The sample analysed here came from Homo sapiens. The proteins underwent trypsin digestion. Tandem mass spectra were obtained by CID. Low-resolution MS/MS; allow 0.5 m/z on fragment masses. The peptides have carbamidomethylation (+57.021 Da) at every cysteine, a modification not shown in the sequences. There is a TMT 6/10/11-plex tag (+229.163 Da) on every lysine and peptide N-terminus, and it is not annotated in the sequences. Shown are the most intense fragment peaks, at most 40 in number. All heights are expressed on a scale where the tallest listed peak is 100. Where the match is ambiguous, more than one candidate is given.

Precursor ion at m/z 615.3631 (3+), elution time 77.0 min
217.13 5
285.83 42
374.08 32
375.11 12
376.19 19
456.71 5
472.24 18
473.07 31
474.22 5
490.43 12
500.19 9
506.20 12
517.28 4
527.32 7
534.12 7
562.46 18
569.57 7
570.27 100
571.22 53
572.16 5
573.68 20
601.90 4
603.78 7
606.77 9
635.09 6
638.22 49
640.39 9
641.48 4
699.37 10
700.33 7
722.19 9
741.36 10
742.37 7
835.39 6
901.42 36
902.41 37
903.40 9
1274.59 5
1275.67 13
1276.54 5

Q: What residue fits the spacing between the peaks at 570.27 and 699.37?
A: Observed 129.10, residue mass 129.04, matched to glutamate (E).

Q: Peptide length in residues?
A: It has 12 residues.

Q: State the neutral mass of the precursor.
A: Neutral mass: 1843.067 Da; formula: (m/z − 1.00728) × 3.

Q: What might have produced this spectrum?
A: IAILTCPFEPPK
ID confidence: very strong

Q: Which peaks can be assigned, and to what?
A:
* 376.19 = y(1) +K
* 473.07 = y(2) +P
* 570.27 = y(3) +P
* 285.83 = y(3)(2+)
* 699.37 = y(4) +E
* 472.24 = y(6)(2+) +PF
* 527.32 = b(3) +IAI
* 640.39 = b(4) +L
* 741.36 = b(5) +T
* 901.42 = b(6) +C
* 500.19 = b(7)(2+) +P
* 573.68 = b(8)(2+) +F
* 1274.59 = b(9) +E
* 638.22 = b(9)(2+)
* 474.22 = y(2) isotope
* 641.48 = b(4) isotope

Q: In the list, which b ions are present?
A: b3, b4, b5, b6, b7, b8 and b9.

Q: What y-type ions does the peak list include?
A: y1, y2, y3, y4 and y6.

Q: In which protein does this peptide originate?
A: T-complex protein 1 subunit epsilon (CCT5, P48643), residues 248 to 259.